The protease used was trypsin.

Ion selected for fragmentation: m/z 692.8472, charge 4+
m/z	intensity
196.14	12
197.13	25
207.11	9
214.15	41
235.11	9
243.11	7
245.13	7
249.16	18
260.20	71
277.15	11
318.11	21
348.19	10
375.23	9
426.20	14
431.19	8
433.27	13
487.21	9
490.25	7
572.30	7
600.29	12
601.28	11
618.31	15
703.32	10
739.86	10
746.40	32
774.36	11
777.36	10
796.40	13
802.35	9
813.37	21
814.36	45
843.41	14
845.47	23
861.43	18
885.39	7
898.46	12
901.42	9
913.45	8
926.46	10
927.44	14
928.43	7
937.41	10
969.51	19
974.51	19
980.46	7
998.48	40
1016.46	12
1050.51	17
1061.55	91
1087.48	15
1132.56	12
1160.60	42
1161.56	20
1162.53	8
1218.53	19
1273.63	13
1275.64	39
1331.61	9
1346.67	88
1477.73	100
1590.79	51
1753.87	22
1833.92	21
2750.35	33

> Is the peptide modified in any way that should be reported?
Modifications to report: none.

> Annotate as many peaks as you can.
{"260.20": "y2", "375.23": "y3", "490.25": "y4", "618.31": "y5", "746.40": "y6", "845.47": "y7", "974.51": "y8", "1061.55": "y9", "1160.60": "y10", "1275.64": "y11", "1346.67": "y12", "1477.73": "y13", "1590.79": "y14", "1753.87": "y15", "969.51": "y17(2+)", "600.29": "y5-H2O", "601.28": "y5-NH3", "572.30": "y10-NH3(2+)", "426.20": "b4-H2O", "813.37": "b8-H2O", "814.36": "b8-NH3", "926.46": "b9-H2O", "927.44": "b9-NH3", "998.48": "b10-NH3", "1161.56": "b11-NH3", "1273.63": "b12-H2O", "214.15": "a2", "207.11": "AY-CO internal", "235.11": "AY internal", "245.13": "LM internal", "249.16": "YL-CO internal", "277.15": "YL internal", "318.11": "MAD internal", "348.19": "IAY internal", "487.21": "KQDD internal"}

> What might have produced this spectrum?
QISDSKGDIAYLMADVSEVKQDDIK (very high, 99%)

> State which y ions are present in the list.
y2, y3, y4, y5, y6, y7, y8, y9, y10, y11, y12, y13, y14, y15 and y17.

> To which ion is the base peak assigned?
That's y13 at m/z 1477.73, in other words the last 13 residues (MADVSEVKQDDIK), charge 1+.

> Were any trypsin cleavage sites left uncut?
2 altogether: after K6 and K20.